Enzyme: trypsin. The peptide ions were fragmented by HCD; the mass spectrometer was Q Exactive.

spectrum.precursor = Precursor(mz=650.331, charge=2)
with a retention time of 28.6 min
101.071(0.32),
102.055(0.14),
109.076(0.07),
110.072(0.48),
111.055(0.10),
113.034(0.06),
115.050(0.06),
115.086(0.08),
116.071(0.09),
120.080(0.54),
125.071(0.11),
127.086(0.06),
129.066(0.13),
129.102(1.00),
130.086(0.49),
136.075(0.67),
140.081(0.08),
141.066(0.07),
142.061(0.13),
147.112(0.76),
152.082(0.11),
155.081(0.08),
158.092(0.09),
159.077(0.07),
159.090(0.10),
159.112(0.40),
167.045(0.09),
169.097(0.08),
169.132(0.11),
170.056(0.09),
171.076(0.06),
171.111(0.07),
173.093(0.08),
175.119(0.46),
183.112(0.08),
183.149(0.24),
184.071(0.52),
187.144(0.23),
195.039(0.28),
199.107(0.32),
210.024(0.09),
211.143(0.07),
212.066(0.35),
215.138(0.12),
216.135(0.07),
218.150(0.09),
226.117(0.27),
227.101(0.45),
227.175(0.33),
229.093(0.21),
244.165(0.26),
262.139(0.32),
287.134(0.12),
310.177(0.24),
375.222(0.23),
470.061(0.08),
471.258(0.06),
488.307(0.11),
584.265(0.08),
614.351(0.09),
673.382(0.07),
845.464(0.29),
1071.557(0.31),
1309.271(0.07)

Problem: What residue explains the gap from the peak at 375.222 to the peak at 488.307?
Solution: That is a gap of 113.085, so it matches leucine or isoleucine (L/I) (residue mass 113.084).

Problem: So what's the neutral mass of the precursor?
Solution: 1298.647 Da; that is (m/z − 1.00728) times 2.

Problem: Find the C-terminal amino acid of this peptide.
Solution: Lysine (K).

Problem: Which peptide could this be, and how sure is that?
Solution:
1) NNPEATNALIDK (0.99)

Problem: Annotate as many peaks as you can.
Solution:
102.055,Imm-E
129.102,y1-H2O
130.086,y1-NH3
147.112,y1
212.066,b2-NH3
229.093,b2
262.139,y2
287.134,internal ATN
375.222,y3
488.307,y4
584.265,internal PEATNA
673.382,y6
845.464,y8
1071.557,y10